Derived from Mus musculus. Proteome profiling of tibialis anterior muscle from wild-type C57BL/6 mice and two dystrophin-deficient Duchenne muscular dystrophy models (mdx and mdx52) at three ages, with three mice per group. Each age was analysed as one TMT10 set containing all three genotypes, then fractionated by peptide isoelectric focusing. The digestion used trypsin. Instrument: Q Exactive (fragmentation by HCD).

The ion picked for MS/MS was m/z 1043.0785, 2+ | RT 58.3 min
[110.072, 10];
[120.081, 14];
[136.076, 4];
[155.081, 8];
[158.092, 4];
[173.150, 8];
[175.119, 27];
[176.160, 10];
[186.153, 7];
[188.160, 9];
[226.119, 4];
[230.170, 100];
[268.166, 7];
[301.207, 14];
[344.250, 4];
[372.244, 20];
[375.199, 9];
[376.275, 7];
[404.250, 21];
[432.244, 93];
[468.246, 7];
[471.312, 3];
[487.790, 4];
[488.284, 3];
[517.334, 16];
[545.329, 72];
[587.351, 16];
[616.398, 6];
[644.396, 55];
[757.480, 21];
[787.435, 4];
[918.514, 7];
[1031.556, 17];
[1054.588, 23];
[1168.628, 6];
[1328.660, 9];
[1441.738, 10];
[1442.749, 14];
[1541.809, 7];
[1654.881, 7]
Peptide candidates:
1. [+229.1629]-W[+15.9949]LVLC[+57.0215]NPGLAEVIAER, probability 0.90
Formula: C91[13C]4H154N23[15N]O26S; Calculated mass: 2084.1291 Da; Precursor mass error: +6.4 ppm; Bonds covered: 11 of 15; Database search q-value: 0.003; From protein: Glycogen phosphorylase, muscle form (Pygm, Q9WUB3); Organism: Mus musculus; Neutral mass: 2084.142 Da
Matched peaks:
175.119	y(1)
375.199	y(3)
488.284	y(4)
587.351	y(5)
787.435	y(7)
1054.588	y(10)
1168.628	y(11)
1328.660	y(12)
1441.738	y(13)
432.244	b(1)
545.329	b(2)
644.396	b(3)
757.480	b(4)
1031.556	b(6)
158.092	y(1)-NH3
404.250	a(1)
517.334	a(2)
616.398	a(3)
155.081	int PG
268.166	int PGL
468.246	int PGLAE
230.170	cleaved tag
1442.749	y(13) iso1